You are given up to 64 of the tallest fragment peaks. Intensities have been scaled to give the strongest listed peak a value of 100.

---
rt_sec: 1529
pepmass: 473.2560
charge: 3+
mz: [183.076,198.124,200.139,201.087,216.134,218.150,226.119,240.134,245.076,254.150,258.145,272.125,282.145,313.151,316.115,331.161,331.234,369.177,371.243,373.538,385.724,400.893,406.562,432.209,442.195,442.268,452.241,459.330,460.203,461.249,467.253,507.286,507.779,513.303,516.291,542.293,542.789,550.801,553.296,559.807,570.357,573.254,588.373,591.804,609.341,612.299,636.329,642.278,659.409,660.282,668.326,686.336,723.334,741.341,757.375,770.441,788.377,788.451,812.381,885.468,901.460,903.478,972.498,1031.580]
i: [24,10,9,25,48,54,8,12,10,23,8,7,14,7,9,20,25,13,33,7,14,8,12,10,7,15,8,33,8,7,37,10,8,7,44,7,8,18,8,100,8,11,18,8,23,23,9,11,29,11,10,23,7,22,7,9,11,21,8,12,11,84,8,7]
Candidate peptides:
1. EAVSKDEAEKIAK	secure
Modified residues: none
Formula: C60H104N16O23
Observed mass: 1416.746 Da
Assignments: y2 = 218.150 | y3 = 331.234 | y4 = 459.330 | y5 = 588.373 | y6 = 659.409 | y7 = 788.451 | y8 = 903.478 | y8(2+) = 452.241 | y9 = 1031.580 | y9(2+) = 516.291 | y10(2+) = 559.807 | y10(3+) = 373.538 | y11(2+) = 609.341 | y11(3+) = 406.562 | b2 = 201.087 | b5(2+) = 258.145 | b12(2+) = 636.329 | y2-H2O = 200.139 | y5-H2O = 570.357 | y7-H2O = 770.441 | y7-H2O(2+) = 385.724 | y8-H2O = 885.468 | y9-H2O(2+) = 507.286 | y9-NH3(2+) = 507.779 | y10-H2O(2+) = 550.801 | b2-H2O = 183.076 | b3-H2O = 282.145 | b4-H2O = 369.177 | b6-H2O = 612.299 | b7-H2O = 741.341 | b8-H2O = 812.381 | b11-H2O(2+) = 591.804 | p-H2O(3+) = 467.253 | int. SK-H2O = 198.124 | int. SK = 216.134 | int. DE = 245.076 | int. SKD-H2O = 313.151 | int. DEA = 316.115 | int. SKD = 331.161 | int. AEKI = 442.268 | int. SKDE = 460.203

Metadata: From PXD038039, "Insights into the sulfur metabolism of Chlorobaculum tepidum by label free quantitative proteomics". Derived from Chlorobaculum tepidum TLS. The sample: material: extracellular sulfur globules; time: 40 hours post incubation. Peptides were generated by digestion with trypsin. Which fragmentation method? HCD.